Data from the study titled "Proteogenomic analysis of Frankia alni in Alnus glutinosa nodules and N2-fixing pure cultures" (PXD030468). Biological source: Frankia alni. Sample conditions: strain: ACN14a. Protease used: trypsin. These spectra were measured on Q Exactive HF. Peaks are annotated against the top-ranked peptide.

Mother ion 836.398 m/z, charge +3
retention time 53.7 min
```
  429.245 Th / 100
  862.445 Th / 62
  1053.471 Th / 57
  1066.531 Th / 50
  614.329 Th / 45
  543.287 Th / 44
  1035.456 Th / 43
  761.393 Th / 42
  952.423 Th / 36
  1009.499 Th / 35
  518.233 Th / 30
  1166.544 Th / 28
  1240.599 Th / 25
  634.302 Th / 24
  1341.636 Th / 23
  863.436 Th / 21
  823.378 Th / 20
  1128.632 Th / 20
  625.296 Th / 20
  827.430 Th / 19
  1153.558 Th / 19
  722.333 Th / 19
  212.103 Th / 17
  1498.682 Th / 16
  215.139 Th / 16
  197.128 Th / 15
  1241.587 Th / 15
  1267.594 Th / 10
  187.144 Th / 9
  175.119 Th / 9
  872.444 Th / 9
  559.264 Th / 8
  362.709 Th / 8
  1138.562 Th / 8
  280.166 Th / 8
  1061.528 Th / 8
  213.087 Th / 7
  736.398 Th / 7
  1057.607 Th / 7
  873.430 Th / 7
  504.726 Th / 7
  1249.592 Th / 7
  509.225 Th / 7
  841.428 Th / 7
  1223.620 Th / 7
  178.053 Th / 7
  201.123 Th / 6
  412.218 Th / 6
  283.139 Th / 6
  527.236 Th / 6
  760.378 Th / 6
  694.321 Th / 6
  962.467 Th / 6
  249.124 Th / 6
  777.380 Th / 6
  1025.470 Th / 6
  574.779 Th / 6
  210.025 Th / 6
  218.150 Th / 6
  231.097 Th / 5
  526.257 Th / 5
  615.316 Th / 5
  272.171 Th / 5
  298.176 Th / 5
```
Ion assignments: 218.150 y2 +AK, 429.245 y4 +PN, 543.287 y5 +N, 614.329 y6 +A, 761.393 y7 +F, 862.445 y8 +T, 1009.499 y9 +F, 1066.531 y10 +G, 1153.558 y11 +S, 1240.599 y12 +S, 1341.636 y13 +T, 559.264 b5, 722.333 b6 +Y, 823.378 b7 +T, 952.423 b8 +E, 1053.471 b9 +T, 527.236 b9^2+, 1166.544 b10 +L, 1267.594 b11 +T, 634.302 b11^2+, 1498.682 b14 +SSG, 201.123 y2-NH3, 412.218 y4-NH3, 526.257 y5-NH3, 1035.456 b9-H2O, 518.233 b9-H2O^2+, 574.779 b10-H2O^2+, 1249.592 b11-H2O, 625.296 b11-H2O^2+, 1025.470 a9, 1138.562 a10, 187.144 internal TL-CO, 197.128 internal TL-H2O, 212.103 internal NP, 213.087 internal TE-H2O, 215.139 internal TL, 231.097 internal TE, 249.124 internal FT, 283.139 internal ANP
Proposed peptides:
* GMRVDYTETLTSSGFTFANPNAK (confidence 99%)
Formula: C109H167N29O37S
Theoretical neutral mass: 2506.1798 Da
Explained intensity: 81%
Backbone bonds with an ion: 16 of 22
Source protein: Iron-sulfur cluster assembly accessory protein (FRAAL6802, Q0RAW5)
Protein positions: 67-89
Organism: Frankia alni
Measured neutral mass: 2506.172 Da